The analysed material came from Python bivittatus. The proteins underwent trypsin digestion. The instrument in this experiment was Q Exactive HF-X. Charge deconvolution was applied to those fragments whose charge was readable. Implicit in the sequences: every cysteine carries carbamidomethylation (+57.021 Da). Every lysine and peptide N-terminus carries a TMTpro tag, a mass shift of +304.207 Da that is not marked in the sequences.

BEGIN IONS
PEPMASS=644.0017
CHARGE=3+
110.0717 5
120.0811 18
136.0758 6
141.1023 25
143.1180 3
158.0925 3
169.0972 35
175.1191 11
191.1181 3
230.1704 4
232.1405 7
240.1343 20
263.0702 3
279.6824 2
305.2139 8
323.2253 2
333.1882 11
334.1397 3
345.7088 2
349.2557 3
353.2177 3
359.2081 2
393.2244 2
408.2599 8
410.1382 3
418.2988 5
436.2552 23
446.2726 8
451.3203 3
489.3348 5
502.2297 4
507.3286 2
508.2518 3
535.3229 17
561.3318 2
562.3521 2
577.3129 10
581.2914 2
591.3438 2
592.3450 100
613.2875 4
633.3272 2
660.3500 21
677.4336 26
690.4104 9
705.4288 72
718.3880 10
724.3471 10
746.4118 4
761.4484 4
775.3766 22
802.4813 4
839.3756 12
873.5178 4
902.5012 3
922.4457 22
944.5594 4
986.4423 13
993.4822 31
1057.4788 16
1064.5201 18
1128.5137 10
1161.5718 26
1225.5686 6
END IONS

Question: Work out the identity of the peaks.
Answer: 175.1191 y1 +R; 232.1405 y2 +G; 333.1882 y3 +T; 446.2726 y4 +L; 577.3129 y5 +M; 724.3471 y6 +M[Oxidation]; 839.3756 y7 +D; 986.4423 y8 +F; 1057.4788 y9 +A; 1128.5137 y10 +A; 1225.5686 y11 +P; 613.2875 y11(2+); 436.2552 b1 +M; 535.3229 b2 +V; 592.3450 b3 +G; 705.4288 b4 +I; 802.4813 b5 +P; 873.5178 b6 +A; 944.5594 b7 +A; 158.0925 y1-NH3; 660.3500 y6-CH4SO; 775.3766 y7-CH4SO; 922.4457 y8-CH4SO; 993.4822 y9-CH4SO; 1064.5201 y10-CH4SO; 1161.5718 y11-CH4SO; 581.2914 y11-CH4SO(2+); 408.2599 a1; 507.3286 a2; 677.4336 a4; 141.1023 int PA-CO; 169.0972 int PA; 240.1343 int PAA; 263.0702 int DM[Oxidation]; 334.1397 int AFD; 353.2177 int IPAA; 410.1382 int FDM[Oxidation]; 502.2297 int PAAFD; 120.0811 imm. F; 305.2139 intact tag

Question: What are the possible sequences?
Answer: {"MVGIPAAFDM[Oxidation]MLTGR": 0.95}

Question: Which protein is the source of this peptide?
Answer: Trifunctional enzyme subunit alpha, mitochondrial (HADHA, A0A9F2NGY9), residues 197 to 211.